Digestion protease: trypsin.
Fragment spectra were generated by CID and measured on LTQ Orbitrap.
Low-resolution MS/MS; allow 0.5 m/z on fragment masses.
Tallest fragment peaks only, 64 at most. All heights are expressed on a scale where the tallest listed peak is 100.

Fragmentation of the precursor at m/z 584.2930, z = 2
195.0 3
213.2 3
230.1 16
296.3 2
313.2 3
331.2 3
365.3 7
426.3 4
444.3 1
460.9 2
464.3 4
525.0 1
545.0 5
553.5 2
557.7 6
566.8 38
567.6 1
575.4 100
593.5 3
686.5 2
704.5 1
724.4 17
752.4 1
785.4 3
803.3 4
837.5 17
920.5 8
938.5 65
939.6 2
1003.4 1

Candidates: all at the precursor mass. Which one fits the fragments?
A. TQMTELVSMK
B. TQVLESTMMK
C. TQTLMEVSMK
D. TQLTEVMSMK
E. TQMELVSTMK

C, TQTLMEVSMK. The matched b and y ions number 6 for A, 2 for B, 12 for C, 6 for D and 2 for E.

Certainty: 0.99
What each peak is: 365.3 y3; 464.3 y4; 593.5 y5; 724.4 y6; 837.5 y7; 938.5 y8; 230.1 b2; 331.2 b3; 444.3 b4; 704.5 b6; 920.5 y8-H2O; 213.2 b2-NH3; 313.2 b3-H2O; 426.3 b4-H2O; 785.4 b7-H2O; 939.6 y8 M+1